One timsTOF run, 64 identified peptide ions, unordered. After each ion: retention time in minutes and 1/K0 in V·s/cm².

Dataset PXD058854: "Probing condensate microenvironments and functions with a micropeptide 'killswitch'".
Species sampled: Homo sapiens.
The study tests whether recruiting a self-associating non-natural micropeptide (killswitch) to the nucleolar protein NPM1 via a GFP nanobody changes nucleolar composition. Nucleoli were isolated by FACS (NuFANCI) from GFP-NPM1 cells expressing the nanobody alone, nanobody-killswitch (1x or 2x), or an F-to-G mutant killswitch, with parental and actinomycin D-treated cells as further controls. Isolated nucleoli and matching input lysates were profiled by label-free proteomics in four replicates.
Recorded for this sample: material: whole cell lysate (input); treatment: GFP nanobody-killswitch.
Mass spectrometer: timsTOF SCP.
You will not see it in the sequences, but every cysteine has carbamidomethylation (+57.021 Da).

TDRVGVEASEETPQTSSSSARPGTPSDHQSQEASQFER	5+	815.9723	20.7	1.034
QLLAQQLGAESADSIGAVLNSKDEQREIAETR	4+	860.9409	46.5	1.083
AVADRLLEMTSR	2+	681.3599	33.8	1.002
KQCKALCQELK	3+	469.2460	13.8	0.774
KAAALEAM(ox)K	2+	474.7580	14.5	0.827
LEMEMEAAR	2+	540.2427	24.7	0.865
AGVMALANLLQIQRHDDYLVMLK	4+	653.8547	57.7	0.911
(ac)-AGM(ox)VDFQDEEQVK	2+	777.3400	30.6	1.043
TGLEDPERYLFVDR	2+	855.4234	41.7	1.109
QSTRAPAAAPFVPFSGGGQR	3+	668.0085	34.5	0.862
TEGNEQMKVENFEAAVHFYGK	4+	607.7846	38.8	0.900
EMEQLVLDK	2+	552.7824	29.8	0.895
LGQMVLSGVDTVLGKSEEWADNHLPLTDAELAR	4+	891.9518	60.5	1.068
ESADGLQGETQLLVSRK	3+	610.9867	32.3	0.866
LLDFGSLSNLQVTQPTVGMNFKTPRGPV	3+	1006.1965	54.6	1.068
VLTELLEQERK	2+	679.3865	31.0	1.011
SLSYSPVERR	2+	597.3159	17.8	0.928
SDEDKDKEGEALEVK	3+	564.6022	14.5	0.854
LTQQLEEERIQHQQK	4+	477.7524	15.8	0.753
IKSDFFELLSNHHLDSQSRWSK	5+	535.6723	40.7	0.850
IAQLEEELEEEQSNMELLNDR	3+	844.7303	48.3	1.029
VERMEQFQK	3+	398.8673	14.9	0.730
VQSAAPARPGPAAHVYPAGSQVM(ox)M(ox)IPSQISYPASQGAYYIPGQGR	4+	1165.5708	40.0	1.028
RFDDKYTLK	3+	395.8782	17.7	0.725
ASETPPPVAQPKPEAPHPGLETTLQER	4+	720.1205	29.2	0.987
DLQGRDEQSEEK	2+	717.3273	11.0	0.991
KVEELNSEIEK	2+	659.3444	17.6	0.984
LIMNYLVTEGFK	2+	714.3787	48.9	0.993
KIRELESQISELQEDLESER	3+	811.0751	42.9	0.959
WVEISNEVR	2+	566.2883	29.9	0.901
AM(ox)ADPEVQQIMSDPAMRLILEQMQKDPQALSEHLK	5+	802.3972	57.7	1.020
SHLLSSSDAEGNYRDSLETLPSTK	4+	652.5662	31.2	0.922
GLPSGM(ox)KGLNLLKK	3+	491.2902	13.2	0.786
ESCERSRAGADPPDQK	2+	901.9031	24.5	1.078
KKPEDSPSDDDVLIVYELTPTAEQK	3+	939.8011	42.9	1.009
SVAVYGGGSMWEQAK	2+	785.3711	33.1	1.038
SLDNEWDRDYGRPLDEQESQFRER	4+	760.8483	32.4	0.974
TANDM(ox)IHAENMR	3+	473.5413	13.8	0.813
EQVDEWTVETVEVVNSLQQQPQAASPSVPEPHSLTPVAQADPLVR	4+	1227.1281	57.3	1.175
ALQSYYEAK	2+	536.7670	19.5	0.889
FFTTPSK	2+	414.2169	20.9	0.744
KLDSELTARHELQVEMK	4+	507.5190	27.1	0.820
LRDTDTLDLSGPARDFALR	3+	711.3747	39.5	0.978
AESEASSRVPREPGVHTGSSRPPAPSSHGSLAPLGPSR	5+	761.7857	22.2	1.055
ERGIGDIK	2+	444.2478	14.3	0.789
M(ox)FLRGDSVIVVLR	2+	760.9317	41.3	1.057
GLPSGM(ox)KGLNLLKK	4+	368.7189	13.2	0.718
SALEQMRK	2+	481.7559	12.8	0.832
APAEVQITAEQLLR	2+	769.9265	43.4	1.041
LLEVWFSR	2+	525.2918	45.5	0.862
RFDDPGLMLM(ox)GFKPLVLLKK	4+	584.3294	51.5	0.849
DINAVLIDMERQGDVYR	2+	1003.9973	47.9	1.249
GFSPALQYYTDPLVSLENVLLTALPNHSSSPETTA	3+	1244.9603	64.5	1.202
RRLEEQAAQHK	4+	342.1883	10.3	0.662
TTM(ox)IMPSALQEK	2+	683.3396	35.1	0.974
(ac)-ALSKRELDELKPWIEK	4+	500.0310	42.2	0.815
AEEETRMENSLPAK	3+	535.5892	18.2	0.814
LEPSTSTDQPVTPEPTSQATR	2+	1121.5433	22.9	1.272
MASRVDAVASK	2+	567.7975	12.8	0.901
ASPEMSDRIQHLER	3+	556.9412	20.7	0.837
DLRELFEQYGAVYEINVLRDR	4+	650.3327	59.3	0.918
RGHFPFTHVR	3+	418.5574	17.0	0.753
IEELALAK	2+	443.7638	27.3	0.806
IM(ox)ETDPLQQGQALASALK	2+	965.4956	44.5	1.165